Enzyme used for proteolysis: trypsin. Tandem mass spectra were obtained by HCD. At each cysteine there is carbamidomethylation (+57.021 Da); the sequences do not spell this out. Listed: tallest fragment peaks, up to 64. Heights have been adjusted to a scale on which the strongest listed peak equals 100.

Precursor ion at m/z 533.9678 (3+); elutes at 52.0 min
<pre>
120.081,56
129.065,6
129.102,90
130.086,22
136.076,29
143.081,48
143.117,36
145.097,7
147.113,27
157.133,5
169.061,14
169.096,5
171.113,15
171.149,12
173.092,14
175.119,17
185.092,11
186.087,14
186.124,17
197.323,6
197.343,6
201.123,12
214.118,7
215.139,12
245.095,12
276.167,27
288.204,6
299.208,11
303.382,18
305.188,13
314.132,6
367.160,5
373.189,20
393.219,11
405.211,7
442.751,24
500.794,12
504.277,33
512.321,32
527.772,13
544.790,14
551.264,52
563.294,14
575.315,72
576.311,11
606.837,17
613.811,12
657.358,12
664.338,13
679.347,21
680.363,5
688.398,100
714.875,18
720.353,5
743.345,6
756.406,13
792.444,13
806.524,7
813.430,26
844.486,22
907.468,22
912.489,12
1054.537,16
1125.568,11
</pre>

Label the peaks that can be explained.
175.119 is y1 +R; 276.167 is y2 +T; 405.211 is y3 +E; 504.277 is y4 +V; 575.315 is y5 +A; 688.398 is y6 +I; 844.486 is y8 +GV; 544.790 is y10(2+) +PM(ox); 186.124 is b2 +GK; 299.208 is b3 +L; 512.321 is b6 +GGV; 305.188 is b7(2+) +P; 756.406 is b8 +M(ox); 813.430 is b9 +G; 912.489 is b10 +V; 169.096 is b2-NH3; 214.118 is internal GGV

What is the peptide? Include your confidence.
GKLGGVPM(ox)GVIAVETR (confident, 99%)

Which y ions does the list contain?
y1, y2, y3, y4, y5, y6, y8 and y10.